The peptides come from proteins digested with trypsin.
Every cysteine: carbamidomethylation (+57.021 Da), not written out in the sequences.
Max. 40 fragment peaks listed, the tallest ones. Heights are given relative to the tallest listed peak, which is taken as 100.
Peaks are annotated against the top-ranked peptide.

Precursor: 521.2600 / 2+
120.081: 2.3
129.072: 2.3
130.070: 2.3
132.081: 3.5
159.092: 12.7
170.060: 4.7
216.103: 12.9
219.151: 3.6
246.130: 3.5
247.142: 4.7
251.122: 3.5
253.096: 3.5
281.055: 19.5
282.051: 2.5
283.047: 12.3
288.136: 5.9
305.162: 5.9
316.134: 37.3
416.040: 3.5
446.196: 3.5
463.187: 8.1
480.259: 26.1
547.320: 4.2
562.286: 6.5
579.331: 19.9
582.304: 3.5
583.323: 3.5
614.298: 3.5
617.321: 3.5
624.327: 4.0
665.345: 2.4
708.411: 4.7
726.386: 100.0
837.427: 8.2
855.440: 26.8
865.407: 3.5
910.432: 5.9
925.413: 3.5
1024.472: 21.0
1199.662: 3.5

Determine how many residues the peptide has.
Residue count: 8.

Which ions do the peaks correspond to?
480.259 y4; 579.331 y5 +V; 726.386 y6 +F; 855.440 y7 +E; 316.134 b2 +WE; 463.187 b3 +F; 562.286 b4 +V; 305.162 y2-NH3; 837.427 y7-H2O; 288.136 a2; 219.151 int. FV-CO; 247.142 int. FV; 120.081 imm. F; 159.092 imm. W

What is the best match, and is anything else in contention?
WEFVSAFR (confidence 99%)